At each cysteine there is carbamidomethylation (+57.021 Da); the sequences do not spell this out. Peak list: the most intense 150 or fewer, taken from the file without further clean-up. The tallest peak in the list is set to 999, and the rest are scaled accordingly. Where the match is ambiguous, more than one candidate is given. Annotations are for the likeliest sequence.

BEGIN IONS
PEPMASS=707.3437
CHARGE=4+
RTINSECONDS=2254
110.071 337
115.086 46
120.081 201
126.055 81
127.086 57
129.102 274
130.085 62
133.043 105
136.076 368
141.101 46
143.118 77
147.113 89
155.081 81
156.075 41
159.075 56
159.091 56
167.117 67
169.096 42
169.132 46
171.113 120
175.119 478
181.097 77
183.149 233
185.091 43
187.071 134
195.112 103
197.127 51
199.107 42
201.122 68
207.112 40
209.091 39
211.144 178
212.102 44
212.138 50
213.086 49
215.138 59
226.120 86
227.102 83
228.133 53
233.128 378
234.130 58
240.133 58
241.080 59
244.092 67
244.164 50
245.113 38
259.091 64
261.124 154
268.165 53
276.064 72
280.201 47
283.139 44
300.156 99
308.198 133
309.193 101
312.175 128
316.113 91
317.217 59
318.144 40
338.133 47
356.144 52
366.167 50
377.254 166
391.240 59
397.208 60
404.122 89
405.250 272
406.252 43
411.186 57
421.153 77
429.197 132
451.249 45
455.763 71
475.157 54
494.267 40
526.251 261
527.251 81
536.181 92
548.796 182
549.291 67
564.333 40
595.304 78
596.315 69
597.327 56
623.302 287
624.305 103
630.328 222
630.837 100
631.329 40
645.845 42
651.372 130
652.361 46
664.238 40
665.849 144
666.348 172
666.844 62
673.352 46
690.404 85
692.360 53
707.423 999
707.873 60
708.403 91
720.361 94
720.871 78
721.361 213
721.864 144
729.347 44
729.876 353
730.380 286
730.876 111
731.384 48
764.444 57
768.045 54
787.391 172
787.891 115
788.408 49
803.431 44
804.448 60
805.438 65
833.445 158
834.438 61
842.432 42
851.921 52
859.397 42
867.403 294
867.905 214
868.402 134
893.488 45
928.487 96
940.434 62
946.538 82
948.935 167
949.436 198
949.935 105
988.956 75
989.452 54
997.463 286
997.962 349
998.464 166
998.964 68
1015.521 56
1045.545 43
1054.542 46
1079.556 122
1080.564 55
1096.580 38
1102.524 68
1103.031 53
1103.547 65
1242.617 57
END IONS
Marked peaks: 175.12 y1, 312.18 y2, 391.24 y6++, 455.76 y7++, 1096.58 y9, 548.80 y9++, 630.33 y10++, 665.85 y11++, 729.88 y12++, 787.39 y13++, 867.40 y14++, 948.94 y15++, 997.46 y16++, 1102.52 y18++, 171.11 b2, 300.16 b3, 429.20 b4, 526.25 b5, 623.30 b6, 720.36 b7, 833.45 b8, 451.25 y3-NH3, 564.33 y4-NH3, 651.37 y5-NH3, 764.44 y6-NH3, 893.49 y7-NH3, 1079.56 y9-NH3, 1242.62 y10-NH3, 721.36 y12-NH3++, 940.43 y15-NH3++, 988.96 y16-NH3++, 411.19 b4-H2O, 143.12 a2, 595.30 a6, 692.36 a7, 159.08 internal GE-CO, 167.12 internal PP-CO, 183.15 internal PL-CO, 187.07 internal GE, 195.11 internal PP, 199.11 internal EP-CO, 201.12 internal LS, 209.09 internal EP-H2O, 211.14 internal PL, 227.10 internal EP, 233.13 internal PY-CO, 241.08 internal EE-H2O, 244.09 internal DQ, 259.09 internal EE, 261.12 internal PY, 276.06 internal CD, 308.20 internal PPL, 316.11 internal GEE, 338.13 internal EEP-H2O, 356.14 internal EEP, 404.12 internal CDQ, 405.25 internal PPPL, 421.15 internal PYC, 475.16 internal CDQA, 536.18 internal PYCD, 664.24 internal PYCDQ, 110.07 imm. H, 133.04 imm. C(cam), 136.08 imm. Y, 234.13 internal PY-CO M+1, 406.25 internal PPPL M+1, 527.25 b5 M+1, 624.31 b6 M+1, 666.35 y11++ M+1, 666.84 y11++ M+2, 721.86 y12-NH3++ M+1, 730.38 y12++ M+1, 730.88 y12++ M+2, 731.38 y12++ M+3, 787.89 y13++ M+1, 867.91 y14++ M+1, 868.40 y14++ M+2, 949.44 y15++ M+1, 949.94 y15++ M+2, 989.45 y16-NH3++ M+1, 997.96 y16++ M+1, 998.46 y16++ M+2, 998.96 y16++ M+3, 1080.56 y9-NH3 M+1, 1103.03 y18++ M+1
ID: LGEEPPPLPYCDQAYGEELSIRHR (prob. 99%)
Modifications: only the fixed ones | Chemical formula: C124H188N34O40S | Theoretical neutral mass: 2825.3443 Da | Error: +0.5 ppm | Explained intensity: 68% | Backbone bonds with an ion: 18 of 23 | Neutral mass: 2825.346 Da | Order not shown by the fragments: L1-G2, G16-E17, L19-R22

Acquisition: Conditions of this sample: run type: standard. Fragmentation technique: HCD. Source: synthetic peptides.